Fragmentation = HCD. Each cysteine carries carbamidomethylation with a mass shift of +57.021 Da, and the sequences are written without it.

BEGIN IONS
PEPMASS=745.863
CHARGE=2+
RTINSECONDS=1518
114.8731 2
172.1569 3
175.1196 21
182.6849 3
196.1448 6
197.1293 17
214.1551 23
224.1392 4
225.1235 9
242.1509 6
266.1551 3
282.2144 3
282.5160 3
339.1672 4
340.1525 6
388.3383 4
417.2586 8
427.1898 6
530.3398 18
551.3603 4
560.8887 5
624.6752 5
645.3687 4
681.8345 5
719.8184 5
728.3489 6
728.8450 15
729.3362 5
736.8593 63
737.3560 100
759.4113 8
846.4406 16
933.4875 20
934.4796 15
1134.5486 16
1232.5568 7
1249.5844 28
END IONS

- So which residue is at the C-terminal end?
  It is arginine (R).

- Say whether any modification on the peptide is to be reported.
  Nope.

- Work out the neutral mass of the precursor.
  Applying (m/z − 1.00728) × 2 yields 1489.711 Da.

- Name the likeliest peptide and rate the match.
  QLDSNSSNDINKR, confident, 99%

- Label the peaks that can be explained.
  737.3560,precursor-NH3++
736.8593,precursor-H2O++
1249.5844,y11
214.1551,a2
175.1196,y1
933.4875,y8
530.3398,y4
846.4406,y7
1134.5486,y10
225.1235,b2-NH3
417.2586,y3
759.4113,y6
1232.5568,y11-NH3
427.1898,b4-NH3
340.1525,b3-NH3
242.1509,b2
681.8345,y12++
645.3687,y5
339.1672,b3-H2O
224.1392,b2-H2O

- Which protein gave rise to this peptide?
  SPARC-related modular calcium-binding protein 1 (SMOC1, Q9H4F8), residues 370 to 382.